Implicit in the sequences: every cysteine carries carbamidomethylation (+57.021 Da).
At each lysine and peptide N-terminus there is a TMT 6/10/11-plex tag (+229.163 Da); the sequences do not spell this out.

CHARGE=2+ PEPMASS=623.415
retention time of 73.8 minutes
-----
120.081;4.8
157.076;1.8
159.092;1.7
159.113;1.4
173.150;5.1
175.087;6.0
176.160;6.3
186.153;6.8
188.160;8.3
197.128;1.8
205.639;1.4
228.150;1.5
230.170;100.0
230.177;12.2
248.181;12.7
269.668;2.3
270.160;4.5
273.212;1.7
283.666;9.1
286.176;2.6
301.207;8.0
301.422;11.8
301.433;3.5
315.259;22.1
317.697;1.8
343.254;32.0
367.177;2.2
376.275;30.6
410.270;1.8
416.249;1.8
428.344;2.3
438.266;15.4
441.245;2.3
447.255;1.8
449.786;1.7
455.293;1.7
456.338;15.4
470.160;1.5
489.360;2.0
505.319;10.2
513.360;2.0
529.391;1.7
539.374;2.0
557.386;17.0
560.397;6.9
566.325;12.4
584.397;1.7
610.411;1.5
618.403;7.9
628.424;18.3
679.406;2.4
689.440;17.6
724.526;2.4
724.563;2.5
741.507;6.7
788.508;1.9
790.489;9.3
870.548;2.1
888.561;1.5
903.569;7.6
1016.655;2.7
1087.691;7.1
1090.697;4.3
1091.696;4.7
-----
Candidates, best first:
  LLTALEK, probability 35%
  ILTALEK, probability 30%
  IITALEK, probability 30%
Assigned peaks, assuming the first: 230.170: tag ion, 343.254: b1, 376.275: y1, 315.259: a1, 628.424: b4, 689.440: y4, 557.386: b3, 456.338: b2, 505.319: y2, 790.489: y5, 618.403: y3, 903.569: y6, 741.507: b5, 286.176: LTA internal, 428.344: a2, 870.548: b6, 539.374: b3-H2O, 529.391: a3, 610.411: b4-H2O

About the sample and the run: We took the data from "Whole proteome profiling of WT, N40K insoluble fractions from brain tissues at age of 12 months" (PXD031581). The sample was obtained from Mus musculus. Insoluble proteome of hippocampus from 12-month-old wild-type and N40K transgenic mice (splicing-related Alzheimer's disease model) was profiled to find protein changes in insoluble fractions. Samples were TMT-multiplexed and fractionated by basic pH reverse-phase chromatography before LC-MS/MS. Conditions of this sample: run type: fraction series; material: hippocampus; time: 12 months of age; extract: RIPA-insoluble fraction (8 M urea, 2% SDS); tmt mix: wild type and N40K transgenic; fraction: 32. Digestion of the proteins employed trypsin. The measurements used Q Exactive HF as the mass spectrometer and HCD for fragmentation.